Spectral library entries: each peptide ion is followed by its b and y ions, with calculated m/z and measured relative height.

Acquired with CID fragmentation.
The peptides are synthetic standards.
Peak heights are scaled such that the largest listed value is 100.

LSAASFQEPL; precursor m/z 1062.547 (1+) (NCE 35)
> (486.256 4) = y4
> (577.298 3) = b6
> (633.324 3) = y5
> (705.357 10) = b7
> (720.356 5) = y6
> (791.393 3) = y7
> (834.399 100) = b8
> (862.430 5) = y8
> (931.452 9) = b9
> (949.463 2) = y9

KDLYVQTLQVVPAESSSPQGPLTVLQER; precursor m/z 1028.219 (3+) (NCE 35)
> (432.220 3) = y3
> (545.304 10) = y4
> (619.345 27) = b5
> (644.373 7) = y5
> (662.865 5) = y12^2
> (745.420 9) = y6
> (747.404 2) = b6
> (749.897 4) = y14^2
> (792.935 6) = b14^2
> (814.418 2) = y15^2
> (836.451 2) = b15^2
> (848.451 2) = b7
> (849.936 1) = y16^2
> (898.463 100) = y17^2
> (923.483 8) = b17^2
> (947.997 40) = y18^2
> (955.557 10) = y8
> (961.535 10) = b8
> (997.531 6) = y19^2
> (1012.579 16) = y9
> (1061.561 9) = y20^2
> (1064.550 5) = b20^2
> (1089.594 6) = b9
> (1118.103 1) = y21^2
> (1140.637 2) = y10
> (1168.626 2) = y22^2
> (1169.618 6) = b22^2
> (1188.662 24) = b10
> (1220.142 3) = b23^2
> (1232.656 4) = y23^2
> (1237.690 45) = y11
> (1269.676 10) = b24^2
> (1282.190 2) = y24^2
> (1287.731 59) = b11
> (1324.722 8) = y12
> (1326.218 7) = b25^2
> (1390.247 1) = b26^2
> (1411.754 3) = y13
> (1420.264 1) = y26^2
> (1454.769 4) = b27^2
> (1455.821 4) = b13
> (1498.786 3) = y14
> (1584.863 1) = b14
> (1758.927 2) = b16
> (1795.918 6) = y17
> (1845.959 7) = b17

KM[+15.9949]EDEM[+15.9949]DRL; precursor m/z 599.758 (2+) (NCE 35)
> (276.138 22) = b2
> (288.203 40) = y2
> (340.158 2) = y5^2
> (398.646 2) = b6^2
> (403.230 3) = y3
> (456.160 13) = b7^2
> (462.192 4) = y7^2
> (520.207 75) = b4
> (534.210 30) = b8^2
> (535.710 100) = y8^2
> (550.265 74) = y4
> (649.250 3) = b5
> (679.308 54) = y5
> (794.335 16) = y6
> (911.312 9) = b7
> (923.378 37) = y7
> (1070.413 70) = y8

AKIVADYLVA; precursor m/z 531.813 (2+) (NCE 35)
> (189.123 3) = y2
> (200.139 2) = b2
> (299.682 1) = b6^2
> (412.292 7) = b4
> (437.755 8) = b8^2
> (465.271 7) = y4
> (483.329 5) = b5
> (487.289 100) = b9^2
> (580.298 2) = y5
> (598.356 8) = b6
> (651.335 5) = y6
> (761.419 4) = b7
> (863.487 1) = y8
> (874.503 31) = b8
> (973.572 6) = b9

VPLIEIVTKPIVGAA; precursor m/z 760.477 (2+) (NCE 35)
> (310.213 7) = b3
> (317.182 9) = y4
> (423.297 8) = b4
> (430.266 2) = y5
> (484.811 1) = y10^2
> (497.321 2) = b9^2
> (527.319 39) = y6
> (545.847 3) = b10^2
> (549.332 2) = y11^2
> (552.339 22) = b5
> (602.389 30) = b11^2
> (605.874 2) = y12^2
> (651.923 21) = b12^2
> (655.414 32) = y7
> (662.416 7) = y13^2
> (665.423 58) = b6
> (680.434 38) = b13^2
> (710.942 14) = y14^2
> (715.953 100) = b14^2
> (764.492 10) = b7
> (855.530 45) = y9
> (865.539 14) = b8
> (968.614 25) = y10
> (993.634 24) = b9
> (1090.687 2) = b10
> (1097.656 30) = y11
> (1203.771 18) = b11
> (1210.741 9) = y12
> (1302.839 22) = b12
> (1323.825 3) = y13
> (1359.861 4) = b13

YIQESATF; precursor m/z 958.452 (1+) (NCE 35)
> (277.155 2) = b2
> (405.213 12) = b3
> (534.256 21) = b4
> (554.246 6) = y5
> (621.288 18) = b5
> (682.304 19) = y6
> (692.325 71) = b6
> (793.373 100) = b7

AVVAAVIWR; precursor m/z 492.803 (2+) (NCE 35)
> (171.113 27) = b2
> (175.119 27) = y1
> (270.181 39) = b3
> (322.698 3) = y5^2
> (341.218 52) = b4
> (358.216 5) = y6^2
> (361.198 84) = y2
> (407.750 92) = y7^2
> (412.255 70) = b5
> (457.285 13) = y8^2
> (474.282 100) = y3
> (511.324 54) = b6
> (573.351 81) = y4
> (624.408 70) = b7
> (644.388 88) = y5
> (715.425 91) = y6
> (810.487 18) = b8
> (814.493 100) = y7

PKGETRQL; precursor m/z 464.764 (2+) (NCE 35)
> (226.155 26) = b2
> (260.160 1) = y2
> (283.176 2) = b3
> (399.217 10) = b7^2
> (412.219 33) = b4
> (416.262 36) = y3
> (517.309 17) = y4
> (646.352 5) = y5
> (669.368 3) = b6
> (703.373 100) = y6
> (831.468 6) = y7

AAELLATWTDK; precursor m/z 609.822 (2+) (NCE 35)
> (262.140 6) = y2
> (272.124 9) = b3
> (363.187 17) = y3
> (385.208 20) = b4
> (498.292 61) = b5
> (538.785 14) = y9^2
> (549.267 34) = y4
> (569.329 46) = b6
> (574.303 1) = y10^2
> (650.314 54) = y5
> (670.377 20) = b7
> (721.352 100) = y6
> (834.436 44) = y7
> (856.456 10) = b8
> (947.520 16) = y8
> (957.504 9) = b9
> (1072.531 4) = b10
> (1076.562 6) = y9

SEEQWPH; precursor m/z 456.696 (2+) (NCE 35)
> (156.077 11) = y1
> (217.082 53) = b2
> (253.130 27) = y2
> (284.137 4) = y4^2
> (346.124 14) = b3
> (348.659 8) = y5^2
> (413.180 13) = y6^2
> (439.209 97) = y3
> (474.183 13) = b4
> (567.267 23) = y4
> (660.262 12) = b5
> (696.310 100) = y5
> (757.315 6) = b6

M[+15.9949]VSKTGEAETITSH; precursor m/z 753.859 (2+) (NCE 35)
> (243.109 15) = y2
> (247.111 8) = b2
> (334.143 23) = b3
> (344.156 27) = y3
> (444.209 8) = y8^2
> (457.241 12) = y4
> (462.238 15) = b4
> (472.720 15) = y9^2
> (558.288 65) = y5
> (563.286 31) = b5
> (582.284 23) = b11^2
> (587.291 12) = y11^2
> (620.307 4) = b6
> (630.807 54) = y12^2
> (632.808 12) = b12^2
> (676.324 12) = b13^2
> (680.341 8) = y13^2
> (687.331 31) = y6
> (758.368 12) = y7
> (820.387 8) = b8
> (887.411 8) = y8
> (944.432 100) = y9
> (949.430 31) = b9
> (1045.480 88) = y10
> (1050.477 12) = b10
> (1163.561 58) = b11
> (1173.575 23) = y11
> (1260.607 8) = y12
> (1264.609 38) = b12
> (1351.641 23) = b13

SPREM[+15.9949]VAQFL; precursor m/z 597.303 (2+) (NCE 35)
> (279.170 27) = y2
> (341.193 2) = b3
> (394.192 2) = b7^2
> (407.229 6) = y3
> (458.221 10) = b8^2
> (470.236 1) = b4
> (478.266 5) = y4
> (531.755 100) = b9^2
> (553.787 1) = y9^2
> (577.334 2) = y5
> (617.271 3) = b5
> (716.340 12) = b6
> (787.377 19) = b7
> (915.435 50) = b8
> (1062.504 2) = b9